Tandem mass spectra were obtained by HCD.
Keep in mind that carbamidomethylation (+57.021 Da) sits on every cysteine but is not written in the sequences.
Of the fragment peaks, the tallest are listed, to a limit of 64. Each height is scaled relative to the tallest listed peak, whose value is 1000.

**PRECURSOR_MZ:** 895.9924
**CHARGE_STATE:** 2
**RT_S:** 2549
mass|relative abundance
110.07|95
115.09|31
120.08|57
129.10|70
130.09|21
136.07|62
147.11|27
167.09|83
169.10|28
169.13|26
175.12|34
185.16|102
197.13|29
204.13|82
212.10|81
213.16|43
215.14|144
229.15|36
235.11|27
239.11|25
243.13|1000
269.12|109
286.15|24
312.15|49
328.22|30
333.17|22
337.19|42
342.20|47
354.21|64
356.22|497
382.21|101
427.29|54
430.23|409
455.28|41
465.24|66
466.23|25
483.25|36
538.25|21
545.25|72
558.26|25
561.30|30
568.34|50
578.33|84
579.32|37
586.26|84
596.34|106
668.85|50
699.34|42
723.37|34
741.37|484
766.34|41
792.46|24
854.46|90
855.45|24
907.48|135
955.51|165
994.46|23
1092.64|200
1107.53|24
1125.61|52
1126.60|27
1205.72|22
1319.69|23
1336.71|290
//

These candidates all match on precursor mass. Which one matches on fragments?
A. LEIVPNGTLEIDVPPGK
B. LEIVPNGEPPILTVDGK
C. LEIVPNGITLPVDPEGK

Candidate C. b and y ions that find a matching peak: 9 for A, 8 for B and 14 for C.

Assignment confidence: secure, 99%
Peak assignments: y1-H2O = 129.10, y1-NH3 = 130.09, y1 = 147.11, int. VP-CO = 169.13, int. IV-CO = 185.16, int. VP = 197.13, y2 = 204.13, int. PN = 212.10, int. IV = 213.16, a2 = 215.14, b2 = 243.13, int. PNG = 269.12, int. PVD = 312.15, a3 = 328.22, y3 = 333.17, int. EIV = 342.20, b3 = 356.22, int. PNGI = 382.21, a4 = 427.29, y4 = 430.23, b4 = 455.28, int. PNGIT = 483.25, int. PVDPE = 538.25, y5 = 545.25, int. PNGITL = 596.34, y13++ = 668.85, y7-H2O = 723.37, y7 = 741.37, y8 = 854.46, y9 = 955.51, y11 = 1125.61, y13-NH3 = 1319.69, y13 = 1336.71